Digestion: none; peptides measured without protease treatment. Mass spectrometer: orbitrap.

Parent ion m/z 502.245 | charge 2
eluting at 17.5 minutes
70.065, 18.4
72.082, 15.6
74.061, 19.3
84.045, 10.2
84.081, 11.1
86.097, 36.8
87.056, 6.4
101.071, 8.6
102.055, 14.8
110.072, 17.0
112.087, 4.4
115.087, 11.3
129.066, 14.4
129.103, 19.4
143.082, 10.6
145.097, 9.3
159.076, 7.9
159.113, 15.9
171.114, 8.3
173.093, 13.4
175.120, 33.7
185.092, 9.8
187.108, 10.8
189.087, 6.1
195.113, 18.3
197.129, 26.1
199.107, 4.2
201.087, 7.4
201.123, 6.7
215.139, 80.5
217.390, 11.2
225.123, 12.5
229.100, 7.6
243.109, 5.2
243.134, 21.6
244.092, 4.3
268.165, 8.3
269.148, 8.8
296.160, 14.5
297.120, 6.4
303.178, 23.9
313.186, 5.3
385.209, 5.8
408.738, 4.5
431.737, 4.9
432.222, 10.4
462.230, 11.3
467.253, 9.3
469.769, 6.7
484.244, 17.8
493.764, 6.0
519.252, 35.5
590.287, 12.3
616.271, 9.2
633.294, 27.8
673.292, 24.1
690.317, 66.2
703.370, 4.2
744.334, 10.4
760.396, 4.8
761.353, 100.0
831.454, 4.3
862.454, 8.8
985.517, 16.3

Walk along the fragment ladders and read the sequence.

The precursor m/z of 502.245 at charge 2+ translates to a neutral mass of 1002.475 Da.

y ions, from the C-terminus, starting at water plus a proton (19.018):
y1 175.120: +156.102 = R
y2 303.178: +128.058 = Q
y3 432.222: +129.044 = E
y4 519.252: +87.030 = S
y5 633.294: +114.042 = N
y6 690.317: +57.023 = G
y7 761.353: +71.036 = A
Delta (MH+ - last y): 242.13 = a gap (could be E + L/I, or K + N, in either order)

Result: [gap 242.13]AGNSEQR, incomplete where a mass is shown.

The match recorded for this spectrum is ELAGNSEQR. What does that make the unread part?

EL weighs 242.127, for the gap of 242.13.
Its calculated mass is 1002.473 Da, and the precursor gives 1002.475.

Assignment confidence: confident
Peak identities: 84.05 -> immonium E-H2O | 86.10 -> immonium L/I | 87.06 -> immonium N | 101.07 -> immonium Q | 102.06 -> a1 | 112.09 -> immonium R-NH3 | 129.07 -> int(AG) | 175.12 -> y1 | 215.14 -> a2 | 225.12 -> b2-H2O | 243.11 -> int(AGN) | 243.13 -> b2 | 296.16 -> b3-H2O | 303.18 -> y2 | 432.22 -> y3 | 519.25 -> y4 | 616.27 -> y5-NH3 | 633.29 -> y5 | 673.29 -> y6-NH3 | 690.32 -> y6 | 744.33 -> y7-NH3 | 761.35 -> y7